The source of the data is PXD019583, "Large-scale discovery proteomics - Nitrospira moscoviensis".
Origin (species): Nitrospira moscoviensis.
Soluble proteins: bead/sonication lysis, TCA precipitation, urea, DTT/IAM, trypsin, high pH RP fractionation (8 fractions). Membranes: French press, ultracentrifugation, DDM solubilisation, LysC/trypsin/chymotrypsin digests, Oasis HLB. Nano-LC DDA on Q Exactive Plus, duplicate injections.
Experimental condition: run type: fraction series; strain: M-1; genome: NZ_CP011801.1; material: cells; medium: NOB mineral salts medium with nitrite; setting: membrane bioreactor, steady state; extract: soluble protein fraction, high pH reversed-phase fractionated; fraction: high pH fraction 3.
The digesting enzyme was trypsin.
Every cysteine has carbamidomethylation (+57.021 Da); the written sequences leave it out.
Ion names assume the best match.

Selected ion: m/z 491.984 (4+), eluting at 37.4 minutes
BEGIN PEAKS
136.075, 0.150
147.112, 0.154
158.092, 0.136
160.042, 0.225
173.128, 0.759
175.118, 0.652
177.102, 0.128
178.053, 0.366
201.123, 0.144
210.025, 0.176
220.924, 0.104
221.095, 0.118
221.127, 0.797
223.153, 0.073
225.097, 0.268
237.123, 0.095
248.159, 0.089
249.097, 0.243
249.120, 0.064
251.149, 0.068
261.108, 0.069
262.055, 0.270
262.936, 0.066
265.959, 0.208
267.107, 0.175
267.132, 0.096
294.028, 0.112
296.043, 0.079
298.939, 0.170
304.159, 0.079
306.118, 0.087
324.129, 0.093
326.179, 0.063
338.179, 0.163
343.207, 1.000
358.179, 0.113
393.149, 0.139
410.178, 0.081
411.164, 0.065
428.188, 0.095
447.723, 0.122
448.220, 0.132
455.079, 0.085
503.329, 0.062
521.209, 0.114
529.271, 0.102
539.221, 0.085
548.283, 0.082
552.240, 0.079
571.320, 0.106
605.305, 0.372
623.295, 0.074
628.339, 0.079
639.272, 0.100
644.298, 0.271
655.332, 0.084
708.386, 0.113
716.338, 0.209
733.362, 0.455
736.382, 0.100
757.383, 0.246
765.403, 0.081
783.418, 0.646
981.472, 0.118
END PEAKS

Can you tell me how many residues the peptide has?
Residue count: 18.

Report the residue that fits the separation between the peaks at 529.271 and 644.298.
The gap equals 115.027 and corresponds to aspartate (D), which has a residue mass of 115.027.

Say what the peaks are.
mz,ion
175.118,y1 +R
343.207,y3 +PA
529.271,y5 +AD
644.298,y6 +D
757.383,y7 +I
447.723,y8 2+ +H
981.472,y9 +S
267.107,b2 +EH
324.129,b3 +G
411.164,b4 +S
539.221,b5 +Q
158.092,y1-NH3
326.179,y3-NH3
249.097,b2-H2O
306.118,b3-H2O
393.149,b4-H2O
521.209,b5-H2O
261.108,b5-H2O 2+
338.179,int ISH
410.178,int HGSQ

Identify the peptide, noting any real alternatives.
EHGSQQGFISHIDADPAR (confidence 0.99)

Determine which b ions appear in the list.
b2, b3, b4 and b5.

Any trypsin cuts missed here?
Zero.